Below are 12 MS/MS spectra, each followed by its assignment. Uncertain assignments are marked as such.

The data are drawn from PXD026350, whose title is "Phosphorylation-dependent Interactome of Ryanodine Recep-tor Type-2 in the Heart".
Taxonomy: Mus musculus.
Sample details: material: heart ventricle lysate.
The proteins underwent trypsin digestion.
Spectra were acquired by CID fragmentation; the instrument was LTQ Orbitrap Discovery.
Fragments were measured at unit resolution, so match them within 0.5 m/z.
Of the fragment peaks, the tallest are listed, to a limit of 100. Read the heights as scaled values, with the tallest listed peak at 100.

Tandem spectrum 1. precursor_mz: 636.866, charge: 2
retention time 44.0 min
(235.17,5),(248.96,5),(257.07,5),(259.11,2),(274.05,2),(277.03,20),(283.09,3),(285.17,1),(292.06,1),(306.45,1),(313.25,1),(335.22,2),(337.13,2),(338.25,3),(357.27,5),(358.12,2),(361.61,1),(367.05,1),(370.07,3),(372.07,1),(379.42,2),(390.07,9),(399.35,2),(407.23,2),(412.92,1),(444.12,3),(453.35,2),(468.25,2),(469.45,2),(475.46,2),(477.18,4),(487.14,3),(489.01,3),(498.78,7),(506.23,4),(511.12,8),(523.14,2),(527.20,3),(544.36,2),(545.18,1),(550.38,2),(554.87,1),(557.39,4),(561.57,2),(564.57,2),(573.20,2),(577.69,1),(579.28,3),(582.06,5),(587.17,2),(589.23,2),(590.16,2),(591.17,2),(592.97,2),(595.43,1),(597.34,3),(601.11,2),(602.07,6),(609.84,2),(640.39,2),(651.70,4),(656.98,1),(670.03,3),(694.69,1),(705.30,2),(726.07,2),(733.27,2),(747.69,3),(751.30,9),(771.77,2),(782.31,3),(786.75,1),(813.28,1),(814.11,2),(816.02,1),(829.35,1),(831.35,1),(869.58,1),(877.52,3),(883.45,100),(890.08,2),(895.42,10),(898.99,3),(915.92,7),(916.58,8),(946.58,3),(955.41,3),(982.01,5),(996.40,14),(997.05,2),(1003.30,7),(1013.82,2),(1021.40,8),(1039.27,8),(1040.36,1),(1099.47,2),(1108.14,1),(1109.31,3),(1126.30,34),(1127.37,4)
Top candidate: no peptide assigned
Neutral mass: 1271.717 Da

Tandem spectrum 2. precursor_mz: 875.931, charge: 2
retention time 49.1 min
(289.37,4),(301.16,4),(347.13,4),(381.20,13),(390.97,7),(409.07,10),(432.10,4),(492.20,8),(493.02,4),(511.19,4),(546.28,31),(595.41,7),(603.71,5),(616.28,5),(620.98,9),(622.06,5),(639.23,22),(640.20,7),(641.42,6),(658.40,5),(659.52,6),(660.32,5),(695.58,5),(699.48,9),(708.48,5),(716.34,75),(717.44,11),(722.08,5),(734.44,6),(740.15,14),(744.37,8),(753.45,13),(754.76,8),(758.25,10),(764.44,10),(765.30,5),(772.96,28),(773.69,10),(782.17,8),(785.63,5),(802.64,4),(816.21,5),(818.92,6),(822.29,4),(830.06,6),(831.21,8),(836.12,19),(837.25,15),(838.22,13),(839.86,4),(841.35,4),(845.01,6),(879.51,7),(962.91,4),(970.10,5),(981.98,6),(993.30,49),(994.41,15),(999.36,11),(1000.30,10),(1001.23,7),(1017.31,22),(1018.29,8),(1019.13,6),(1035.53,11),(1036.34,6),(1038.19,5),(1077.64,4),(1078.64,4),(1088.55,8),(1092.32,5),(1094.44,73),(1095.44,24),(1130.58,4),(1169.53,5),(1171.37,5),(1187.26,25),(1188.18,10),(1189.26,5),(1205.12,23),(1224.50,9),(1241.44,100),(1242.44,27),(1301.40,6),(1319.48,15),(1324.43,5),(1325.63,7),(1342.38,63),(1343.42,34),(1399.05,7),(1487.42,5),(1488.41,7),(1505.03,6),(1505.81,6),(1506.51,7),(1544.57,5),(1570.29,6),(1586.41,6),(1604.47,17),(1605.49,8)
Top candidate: [Carbamidomethyl]-ASGYTFTSYGINWVK
Posterior probability: 0.75
Not ruled out: something else 0.25
Neutral mass: 1749.847 Da
Labelled peaks: 432.10 is y(3) +WVK | 546.28 is y(4) +N | 716.34 is y(6) +GI | 879.51 is y(7) +Y | 658.40 is y(11)++ | 740.15 is y(12)++ +Y | 1035.53 is b(9) | 1092.32 is b(10) +G | 1319.48 is b(12) +IN | 1604.47 is b(14) +WV | 1017.31 is b(9)-H2O | 1301.40 is b(12)-H2O | 717.44 is y(6) isotope | 1018.29 is b(9)-H2O isotope | 1036.34 is b(9) isotope | 1605.49 is b(14) isotope

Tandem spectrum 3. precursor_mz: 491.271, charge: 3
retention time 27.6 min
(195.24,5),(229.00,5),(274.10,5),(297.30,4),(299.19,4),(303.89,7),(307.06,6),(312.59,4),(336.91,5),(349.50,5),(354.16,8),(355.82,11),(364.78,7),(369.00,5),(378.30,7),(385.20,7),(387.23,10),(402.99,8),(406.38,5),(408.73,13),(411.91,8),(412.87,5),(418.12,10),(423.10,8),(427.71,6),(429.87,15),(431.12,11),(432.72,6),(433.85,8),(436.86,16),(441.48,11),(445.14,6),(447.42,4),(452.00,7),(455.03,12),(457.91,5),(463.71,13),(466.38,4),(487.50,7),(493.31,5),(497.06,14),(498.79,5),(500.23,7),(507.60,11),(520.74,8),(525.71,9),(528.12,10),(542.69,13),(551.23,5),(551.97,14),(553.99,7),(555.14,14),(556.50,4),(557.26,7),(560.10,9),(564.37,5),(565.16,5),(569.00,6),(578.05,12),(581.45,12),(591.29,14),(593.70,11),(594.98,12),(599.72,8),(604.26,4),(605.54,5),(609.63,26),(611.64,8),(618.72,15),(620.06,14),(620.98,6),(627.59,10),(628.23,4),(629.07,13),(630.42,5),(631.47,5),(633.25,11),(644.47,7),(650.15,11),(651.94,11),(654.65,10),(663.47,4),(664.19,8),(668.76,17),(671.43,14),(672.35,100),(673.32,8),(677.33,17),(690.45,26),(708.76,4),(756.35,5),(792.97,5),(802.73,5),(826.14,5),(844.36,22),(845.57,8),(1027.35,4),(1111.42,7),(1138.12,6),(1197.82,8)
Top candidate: [Carbamidomethyl]-AGALGADGKQKGVDK
Posterior probability: 0.40
Not ruled out: something else 0.60
Neutral mass: 1470.791 Da
Labelled peaks: 418.12 is y(4) | 551.97 is y(11)++ | 672.35 is y(14)++ +GAL | 463.71 is b(10)++ | 528.12 is b(11)++ +K | 556.50 is b(12)++ +G

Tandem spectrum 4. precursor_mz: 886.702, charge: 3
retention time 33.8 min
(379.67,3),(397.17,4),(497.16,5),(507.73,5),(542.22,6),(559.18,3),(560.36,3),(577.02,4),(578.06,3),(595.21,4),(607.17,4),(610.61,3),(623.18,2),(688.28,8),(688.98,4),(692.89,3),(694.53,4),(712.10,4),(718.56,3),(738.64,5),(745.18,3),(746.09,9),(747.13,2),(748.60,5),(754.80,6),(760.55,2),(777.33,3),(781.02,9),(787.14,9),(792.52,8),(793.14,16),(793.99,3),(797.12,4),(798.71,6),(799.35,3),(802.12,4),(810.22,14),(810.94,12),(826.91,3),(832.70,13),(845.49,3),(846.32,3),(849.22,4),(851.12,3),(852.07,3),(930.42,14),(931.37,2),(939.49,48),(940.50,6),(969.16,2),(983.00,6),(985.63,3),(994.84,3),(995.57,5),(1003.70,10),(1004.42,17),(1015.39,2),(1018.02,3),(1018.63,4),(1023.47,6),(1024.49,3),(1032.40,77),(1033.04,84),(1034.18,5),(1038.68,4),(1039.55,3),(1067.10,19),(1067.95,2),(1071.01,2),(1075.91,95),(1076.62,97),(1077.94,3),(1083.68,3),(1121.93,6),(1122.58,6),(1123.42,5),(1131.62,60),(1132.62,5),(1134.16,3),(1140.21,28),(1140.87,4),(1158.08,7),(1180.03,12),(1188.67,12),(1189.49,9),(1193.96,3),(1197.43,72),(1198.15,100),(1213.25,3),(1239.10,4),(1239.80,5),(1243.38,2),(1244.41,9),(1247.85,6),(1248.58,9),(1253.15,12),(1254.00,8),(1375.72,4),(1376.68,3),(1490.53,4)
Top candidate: YTDQSGEEEEDYESEEQLQH[Carbamidomethyl]R
Posterior probability: 0.70
Not ruled out: something else 0.30
Neutral mass: 2657.084 Da
Labelled peaks: 497.16 is y(3) +QH[Carbamidomethyl]R | 1375.72 is y(10) | 688.28 is y(10)++ | 1490.53 is y(11) +D | 746.09 is y(11)++ | 810.22 is y(12)++ +E | 939.49 is y(14)++ +EE | 1003.70 is y(15)++ +E | 1032.40 is y(16)++ +G | 1075.91 is y(17)++ +S | 1140.21 is y(18)++ +Q | 1197.43 is y(19)++ +D | 832.70 is y(20)+++ +T | 595.21 is b(5) | 930.42 is y(14)-H2O++ | 1067.10 is y(17)-H2O++ | 1188.67 is y(19)-H2O++ | 1376.68 is y(10) isotope

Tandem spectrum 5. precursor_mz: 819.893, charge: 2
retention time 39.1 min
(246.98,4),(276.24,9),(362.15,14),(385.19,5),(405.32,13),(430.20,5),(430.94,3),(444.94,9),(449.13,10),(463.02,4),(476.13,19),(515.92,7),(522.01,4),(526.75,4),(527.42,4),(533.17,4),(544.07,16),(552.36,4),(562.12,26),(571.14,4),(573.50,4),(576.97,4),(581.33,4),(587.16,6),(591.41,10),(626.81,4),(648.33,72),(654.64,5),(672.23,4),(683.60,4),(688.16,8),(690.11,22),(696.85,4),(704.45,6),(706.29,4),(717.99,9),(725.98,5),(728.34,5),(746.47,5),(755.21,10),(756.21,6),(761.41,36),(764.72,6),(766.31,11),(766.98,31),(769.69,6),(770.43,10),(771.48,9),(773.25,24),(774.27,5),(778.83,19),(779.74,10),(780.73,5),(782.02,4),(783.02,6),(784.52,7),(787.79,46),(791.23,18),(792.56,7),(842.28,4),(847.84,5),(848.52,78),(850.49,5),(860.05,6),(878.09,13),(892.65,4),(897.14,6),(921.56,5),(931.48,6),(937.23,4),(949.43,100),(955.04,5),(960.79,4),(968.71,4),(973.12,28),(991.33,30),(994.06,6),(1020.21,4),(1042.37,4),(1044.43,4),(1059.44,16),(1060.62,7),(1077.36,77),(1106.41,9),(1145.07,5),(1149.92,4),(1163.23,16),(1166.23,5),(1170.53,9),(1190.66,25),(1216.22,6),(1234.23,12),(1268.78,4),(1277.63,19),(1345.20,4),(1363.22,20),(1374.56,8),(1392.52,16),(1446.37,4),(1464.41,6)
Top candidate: M[Oxidation]VDSLQTSLD[Carbamidomethyl]AETR
Posterior probability: 0.70
Not ruled out: something else 0.30
Neutral mass: 1637.771 Da
Labelled peaks: 276.24 is y(2) +TR | 405.32 is y(3) +E | 476.13 is y(4) +A | 648.33 is y(5) +D[Carbamidomethyl] | 761.41 is y(6) +L | 848.52 is y(7) +S | 949.43 is y(8) +T | 1077.36 is y(9) +Q | 1190.66 is y(10) +L | 1277.63 is y(11) +S | 1392.52 is y(12) +D | 246.98 is b(2) +M[Oxidation]V | 362.15 is b(3) +D | 449.13 is b(4) +S | 562.12 is b(5) +L | 690.11 is b(6) +Q | 791.23 is b(7) +T | 878.09 is b(8) +S | 991.33 is b(9) +L | 1163.23 is b(10) +D[Carbamidomethyl] | 1234.23 is b(11) +A | 1464.41 is b(13) +ET | 931.48 is y(8)-H2O | 1059.44 is y(9)-H2O | 1374.56 is y(12)-H2O | 430.94 is b(4)-H2O | 544.07 is b(5)-H2O | 672.23 is b(6)-H2O | 773.25 is b(7)-H2O | 1060.62 is y(9)-H2O isotope

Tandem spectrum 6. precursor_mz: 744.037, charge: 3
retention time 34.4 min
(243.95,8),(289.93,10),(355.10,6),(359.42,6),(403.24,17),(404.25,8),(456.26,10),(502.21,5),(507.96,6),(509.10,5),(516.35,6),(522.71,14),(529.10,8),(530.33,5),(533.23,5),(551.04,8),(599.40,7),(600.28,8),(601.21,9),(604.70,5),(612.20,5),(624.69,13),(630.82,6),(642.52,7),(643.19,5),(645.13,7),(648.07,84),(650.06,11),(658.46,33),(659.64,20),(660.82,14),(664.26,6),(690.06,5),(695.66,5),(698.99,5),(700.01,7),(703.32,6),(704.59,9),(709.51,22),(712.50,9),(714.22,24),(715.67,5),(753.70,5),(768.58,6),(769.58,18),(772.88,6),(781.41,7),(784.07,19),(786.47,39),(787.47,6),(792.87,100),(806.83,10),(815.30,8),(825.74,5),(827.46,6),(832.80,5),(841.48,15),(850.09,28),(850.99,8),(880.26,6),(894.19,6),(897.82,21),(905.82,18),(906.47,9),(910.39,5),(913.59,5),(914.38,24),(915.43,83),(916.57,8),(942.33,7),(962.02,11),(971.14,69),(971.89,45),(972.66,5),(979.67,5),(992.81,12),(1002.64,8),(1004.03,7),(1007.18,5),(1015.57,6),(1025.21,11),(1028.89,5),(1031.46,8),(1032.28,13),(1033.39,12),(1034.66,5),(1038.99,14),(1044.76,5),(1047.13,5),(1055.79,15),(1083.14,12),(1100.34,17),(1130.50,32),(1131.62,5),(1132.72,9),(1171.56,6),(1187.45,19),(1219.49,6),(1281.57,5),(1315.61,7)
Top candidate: no peptide assigned
Neutral mass: 2229.089 Da

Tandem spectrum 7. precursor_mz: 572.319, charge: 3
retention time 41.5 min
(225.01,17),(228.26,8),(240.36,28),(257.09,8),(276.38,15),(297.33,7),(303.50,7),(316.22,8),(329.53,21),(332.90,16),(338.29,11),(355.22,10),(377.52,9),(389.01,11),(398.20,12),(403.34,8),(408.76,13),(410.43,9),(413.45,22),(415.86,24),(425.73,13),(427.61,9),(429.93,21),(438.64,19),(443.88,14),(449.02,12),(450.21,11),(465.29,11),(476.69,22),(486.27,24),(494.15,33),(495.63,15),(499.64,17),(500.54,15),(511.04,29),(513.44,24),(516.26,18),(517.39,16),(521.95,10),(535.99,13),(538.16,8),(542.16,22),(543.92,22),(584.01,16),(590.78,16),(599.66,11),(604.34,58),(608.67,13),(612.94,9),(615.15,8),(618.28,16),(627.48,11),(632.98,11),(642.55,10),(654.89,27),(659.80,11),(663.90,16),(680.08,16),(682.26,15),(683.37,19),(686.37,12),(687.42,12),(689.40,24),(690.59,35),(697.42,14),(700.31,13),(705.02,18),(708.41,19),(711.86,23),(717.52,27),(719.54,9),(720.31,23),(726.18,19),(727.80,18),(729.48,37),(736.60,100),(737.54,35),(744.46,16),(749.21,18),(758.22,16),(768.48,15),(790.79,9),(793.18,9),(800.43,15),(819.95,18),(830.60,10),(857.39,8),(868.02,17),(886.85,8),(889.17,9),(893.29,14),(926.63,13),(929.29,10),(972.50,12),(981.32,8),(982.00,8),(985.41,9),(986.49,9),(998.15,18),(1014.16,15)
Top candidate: QLEEKE[Carbamidomethyl]ALISQLTR
Posterior probability: 0.25
Not ruled out: QLE[Carbamidomethyl]EKEALISQLTR 0.15; QLEEK[Carbamidomethyl]EALISQLTR 0.15; QLEE[Carbamidomethyl]KEALISQLTR 0.10; something else 0.35
The fragments leave the site open.
Neutral mass: 1713.935 Da
Labelled peaks under the best match: 604.34 is y(5) | 717.52 is y(6) +I | 830.60 is y(7) +L | 415.86 is y(7)++ | 663.90 is b(11)++ or y(11)-H2O++

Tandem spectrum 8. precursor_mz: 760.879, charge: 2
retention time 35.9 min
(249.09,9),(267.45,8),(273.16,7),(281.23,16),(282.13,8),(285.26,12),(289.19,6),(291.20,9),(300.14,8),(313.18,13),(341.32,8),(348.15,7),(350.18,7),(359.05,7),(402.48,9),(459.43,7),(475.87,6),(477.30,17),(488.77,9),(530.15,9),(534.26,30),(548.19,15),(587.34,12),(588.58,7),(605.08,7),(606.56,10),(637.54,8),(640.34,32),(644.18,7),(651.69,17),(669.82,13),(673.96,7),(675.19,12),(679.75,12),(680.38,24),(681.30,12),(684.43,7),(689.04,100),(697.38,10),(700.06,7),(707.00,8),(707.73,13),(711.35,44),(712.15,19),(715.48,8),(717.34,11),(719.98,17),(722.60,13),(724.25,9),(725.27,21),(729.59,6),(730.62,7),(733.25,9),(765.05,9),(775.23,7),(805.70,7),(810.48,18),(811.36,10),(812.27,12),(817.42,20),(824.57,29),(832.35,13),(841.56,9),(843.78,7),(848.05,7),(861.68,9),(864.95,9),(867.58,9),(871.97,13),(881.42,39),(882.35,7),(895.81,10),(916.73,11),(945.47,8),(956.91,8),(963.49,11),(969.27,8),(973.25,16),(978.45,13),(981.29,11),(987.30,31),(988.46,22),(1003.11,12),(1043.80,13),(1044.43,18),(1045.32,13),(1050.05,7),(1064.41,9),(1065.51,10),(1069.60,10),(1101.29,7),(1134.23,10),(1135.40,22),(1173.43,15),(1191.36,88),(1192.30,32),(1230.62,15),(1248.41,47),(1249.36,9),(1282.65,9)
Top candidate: [Carbamidomethyl]-SGKGFYIYQEGSK
Posterior probability: 0.15
Not ruled out: SGK[Carbamidomethyl]GFYIYQEGSK 0.15; something else 0.70
The fragments leave the site open.
Neutral mass: 1519.743 Da
Labelled peaks under the best match: 291.20 is y(3) +GSK | 548.19 is y(5) +QE | 711.35 is y(6) +Y | 824.57 is y(7) +I | 987.30 is y(8) +Y | 1191.36 is y(10) +GF | 689.04 is y(12)++ +GK | 534.26 is b(5) | 697.38 is b(6) +Y | 810.48 is b(7) +I | 1230.62 is b(10) +YQE | 273.16 is y(3)-H2O | 313.18 is b(3)-NH3 | 945.47 is a(8) | 712.15 is y(6) isotope | 811.36 is b(7) isotope | 988.46 is y(8) isotope | 1192.30 is y(10) isotope

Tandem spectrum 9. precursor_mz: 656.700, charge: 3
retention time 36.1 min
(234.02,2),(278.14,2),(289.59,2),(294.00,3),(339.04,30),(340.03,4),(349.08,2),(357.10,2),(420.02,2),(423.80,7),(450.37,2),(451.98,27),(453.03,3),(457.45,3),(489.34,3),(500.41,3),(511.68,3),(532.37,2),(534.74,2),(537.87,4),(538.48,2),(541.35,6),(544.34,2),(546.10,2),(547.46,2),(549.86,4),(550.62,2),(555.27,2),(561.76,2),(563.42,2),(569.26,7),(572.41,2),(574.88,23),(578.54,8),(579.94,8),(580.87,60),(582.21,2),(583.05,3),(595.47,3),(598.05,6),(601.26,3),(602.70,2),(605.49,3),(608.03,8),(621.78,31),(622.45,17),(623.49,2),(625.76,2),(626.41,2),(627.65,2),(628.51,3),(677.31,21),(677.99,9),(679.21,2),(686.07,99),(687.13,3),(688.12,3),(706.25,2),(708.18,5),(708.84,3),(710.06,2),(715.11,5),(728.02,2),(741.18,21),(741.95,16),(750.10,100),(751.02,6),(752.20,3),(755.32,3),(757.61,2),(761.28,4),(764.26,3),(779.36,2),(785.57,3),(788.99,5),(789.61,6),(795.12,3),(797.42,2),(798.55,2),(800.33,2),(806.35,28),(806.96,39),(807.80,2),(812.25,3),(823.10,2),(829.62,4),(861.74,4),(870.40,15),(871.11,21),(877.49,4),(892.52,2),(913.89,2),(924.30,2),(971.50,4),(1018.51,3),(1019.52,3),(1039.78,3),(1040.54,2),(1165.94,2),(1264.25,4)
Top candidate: QVQ[Deamidated]LQQSGAELVKPGASVK
Posterior probability: 0.70
Not ruled out: Q[Deamidated]VQLQQSGAELVKPGASVK 0.20
The fragments leave the site open.
Neutral mass: 1967.078 Da
Labelled peaks under the best match: 549.86 is y(11)++ | 621.78 is y(13)++ +SG | 750.10 is y(15)++ +QQ | 806.35 is y(16)++ +L | 871.11 is y(17)++ +Q[Deamidated] | 580.87 is y(17)+++ | 598.05 is b(5) | 870.40 is b(8) +QSG | 339.04 is b(3)-H2O | 451.98 is b(4)-H2O | 579.94 is b(5)-H2O | 708.18 is b(6)-H2O | 677.31 is y(14)-NH3++ or y(14)-H2O++ | 686.07 is y(7) or y(14)++ | 741.18 is y(15)-NH3++ or y(15)-H2O++

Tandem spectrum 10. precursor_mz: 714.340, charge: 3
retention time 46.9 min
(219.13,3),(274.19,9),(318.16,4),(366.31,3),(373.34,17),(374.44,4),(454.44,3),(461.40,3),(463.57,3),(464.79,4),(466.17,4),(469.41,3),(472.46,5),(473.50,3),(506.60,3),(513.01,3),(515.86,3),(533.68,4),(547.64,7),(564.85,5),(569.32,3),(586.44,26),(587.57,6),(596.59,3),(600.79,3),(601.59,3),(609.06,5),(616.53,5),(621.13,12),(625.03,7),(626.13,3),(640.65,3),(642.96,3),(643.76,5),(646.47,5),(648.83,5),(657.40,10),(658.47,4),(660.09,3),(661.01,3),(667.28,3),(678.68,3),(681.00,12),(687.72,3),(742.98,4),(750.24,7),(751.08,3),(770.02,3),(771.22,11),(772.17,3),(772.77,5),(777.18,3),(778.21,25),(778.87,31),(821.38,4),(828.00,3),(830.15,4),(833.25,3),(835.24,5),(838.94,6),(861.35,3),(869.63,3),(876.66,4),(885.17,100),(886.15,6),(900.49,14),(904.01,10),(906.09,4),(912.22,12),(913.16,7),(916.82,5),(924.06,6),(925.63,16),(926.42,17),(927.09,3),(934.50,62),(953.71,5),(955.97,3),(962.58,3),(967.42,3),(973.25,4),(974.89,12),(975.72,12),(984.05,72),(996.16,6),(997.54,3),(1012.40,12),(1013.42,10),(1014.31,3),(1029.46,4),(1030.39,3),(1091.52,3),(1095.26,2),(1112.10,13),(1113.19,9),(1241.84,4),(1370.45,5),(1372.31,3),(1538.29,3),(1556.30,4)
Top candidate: FAVFC[Carbamidomethyl]N[Deamidated]GESVEENANVVVR
Posterior probability: 0.98
From protein: Ryanodine receptor 2 (Ryr2, E9Q401) | Neutral mass: 2139.998 Da | Order not fixed by the main ion series: C5-E8, E12-N13
Labelled peaks: 274.19 is y(2) +VR | 373.34 is y(3) +V | 472.46 is y(4) +V | 586.44 is y(5) +N | 657.40 is y(6) +A | 900.49 is y(8) +EN | 1029.46 is y(9) +E | 564.85 is y(10)++ +V | 838.94 is y(15)++ | 912.22 is y(16)++ +F | 997.54 is y(18)++ +AV | 219.13 is b(2) +FA | 318.16 is b(3) +V | 926.42 is b(8) | 621.13 is b(11)++ +SVE | 778.21 is b(14)++ +ENA | 885.17 is b(16)++ +NV | 934.50 is b(17)++ +V | 984.05 is b(18)++ +V | 569.32 is y(5)-NH3 | 925.63 is b(17)-H2O++ | 974.89 is b(18)-H2O++ | 374.44 is y(3) isotope | 587.57 is y(5) isotope | 658.47 is y(6) isotope | 1030.39 is y(9) isotope

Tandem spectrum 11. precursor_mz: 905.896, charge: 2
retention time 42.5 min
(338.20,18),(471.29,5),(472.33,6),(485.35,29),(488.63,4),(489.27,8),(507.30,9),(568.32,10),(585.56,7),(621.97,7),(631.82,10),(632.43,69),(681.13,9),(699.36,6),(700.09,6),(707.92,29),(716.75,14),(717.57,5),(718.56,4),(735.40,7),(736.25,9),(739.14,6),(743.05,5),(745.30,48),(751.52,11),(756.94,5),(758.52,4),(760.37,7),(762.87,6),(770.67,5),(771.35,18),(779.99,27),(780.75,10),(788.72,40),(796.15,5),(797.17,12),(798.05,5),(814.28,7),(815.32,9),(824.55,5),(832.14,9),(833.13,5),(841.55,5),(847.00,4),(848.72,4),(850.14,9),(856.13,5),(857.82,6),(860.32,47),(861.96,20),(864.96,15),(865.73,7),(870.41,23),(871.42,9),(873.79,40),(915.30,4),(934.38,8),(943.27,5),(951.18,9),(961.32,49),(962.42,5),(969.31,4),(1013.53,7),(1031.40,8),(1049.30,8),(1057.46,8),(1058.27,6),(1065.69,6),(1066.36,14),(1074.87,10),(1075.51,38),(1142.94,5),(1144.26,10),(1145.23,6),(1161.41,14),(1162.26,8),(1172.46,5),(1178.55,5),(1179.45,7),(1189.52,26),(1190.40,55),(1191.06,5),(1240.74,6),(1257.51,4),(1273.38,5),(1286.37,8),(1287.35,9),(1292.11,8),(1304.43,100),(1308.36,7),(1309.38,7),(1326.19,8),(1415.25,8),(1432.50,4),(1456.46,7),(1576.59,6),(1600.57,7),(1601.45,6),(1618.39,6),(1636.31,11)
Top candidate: SFGSQN[Deamidated]NNTDIM[Oxidation]FYR
Posterior probability: 0.70
Not ruled out: SFGSQNN[Deamidated]NTDIM[Oxidation]FYR 0.25
The fragments leave the site open.
From protein: Ryanodine receptor 2 (Ryr2, E9Q401) | Neutral mass: 1809.777 Da
Labelled peaks under the best match: 338.20 is y(2) +YR | 485.35 is y(3) +F | 632.43 is y(4) +M[Oxidation] | 745.30 is y(5) +I | 860.32 is y(6) +D | 961.32 is y(7) +T | 1075.51 is y(8) +N | 1189.52 is y(9) +N | 1304.43 is y(10) +N[Deamidated] | 1432.50 is y(11) +Q | 716.75 is y(11)++ | 760.37 is y(12)++ +S | 1576.59 is y(13) +G | 788.72 is y(13)++ | 507.30 is b(5) | 736.25 is b(7) +N[Deamidated]N | 850.14 is b(8) +N | 951.18 is b(9) +T | 1066.36 is b(10) +D | 1179.45 is b(11) +I | 1057.46 is y(8)-H2O | 1172.46 is y(9)-NH3 | 707.92 is y(11)-H2O++ | 751.52 is y(12)-H2O++ | 779.99 is y(13)-H2O++ | 489.27 is b(5)-H2O | 832.14 is b(8)-H2O | 934.38 is b(9)-NH3 | 1049.30 is b(10)-NH3 | 1161.41 is b(11)-H2O | 1308.36 is b(12)-H2O | 1456.46 is b(13)-NH3 | 962.42 is y(7) isotope | 1058.27 is y(8)-H2O isotope | 1162.26 is b(11)-H2O isotope

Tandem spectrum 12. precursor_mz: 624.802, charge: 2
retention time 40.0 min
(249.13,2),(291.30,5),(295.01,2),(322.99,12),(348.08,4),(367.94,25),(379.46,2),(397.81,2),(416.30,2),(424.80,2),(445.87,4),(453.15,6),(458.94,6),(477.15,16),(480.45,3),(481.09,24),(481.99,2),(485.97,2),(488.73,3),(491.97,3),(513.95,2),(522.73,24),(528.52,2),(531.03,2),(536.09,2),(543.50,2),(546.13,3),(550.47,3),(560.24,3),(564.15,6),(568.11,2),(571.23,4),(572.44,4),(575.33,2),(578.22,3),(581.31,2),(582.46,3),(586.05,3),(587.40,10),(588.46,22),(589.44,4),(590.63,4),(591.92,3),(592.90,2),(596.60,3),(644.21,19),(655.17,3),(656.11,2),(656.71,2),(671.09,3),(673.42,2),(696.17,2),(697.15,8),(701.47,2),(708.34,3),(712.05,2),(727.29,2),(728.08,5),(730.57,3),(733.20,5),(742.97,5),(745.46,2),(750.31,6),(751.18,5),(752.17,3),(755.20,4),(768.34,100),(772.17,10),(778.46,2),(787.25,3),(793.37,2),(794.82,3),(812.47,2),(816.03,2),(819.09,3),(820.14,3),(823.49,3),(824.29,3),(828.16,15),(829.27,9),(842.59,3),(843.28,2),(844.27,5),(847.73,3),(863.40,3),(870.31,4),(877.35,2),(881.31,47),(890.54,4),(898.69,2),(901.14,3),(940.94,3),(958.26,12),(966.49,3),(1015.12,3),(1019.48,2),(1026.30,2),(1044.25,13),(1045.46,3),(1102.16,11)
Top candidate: GFYIYQE[Carbamidomethyl]GSK
Posterior probability: 0.60
Not ruled out: GFYIYQEGSK[Carbamidomethyl] 0.15; something else 0.25
The fragments leave the site open.
Neutral mass: 1247.589 Da
Labelled peaks under the best match: 477.15 is y(4) | 768.34 is y(6) +YQ | 881.31 is y(7) +I | 1044.25 is y(8) +Y | 522.73 is y(8)++ | 367.94 is b(3) +GFY | 481.09 is b(4) +I | 644.21 is b(5) +Y | 772.17 is b(6) +Q | 958.26 is b(7) +E[Carbamidomethyl] | 1102.16 is b(9) +GS | 1026.30 is y(8)-H2O | 755.20 is b(6)-NH3 | 453.15 is a(4) | 481.99 is b(4) isotope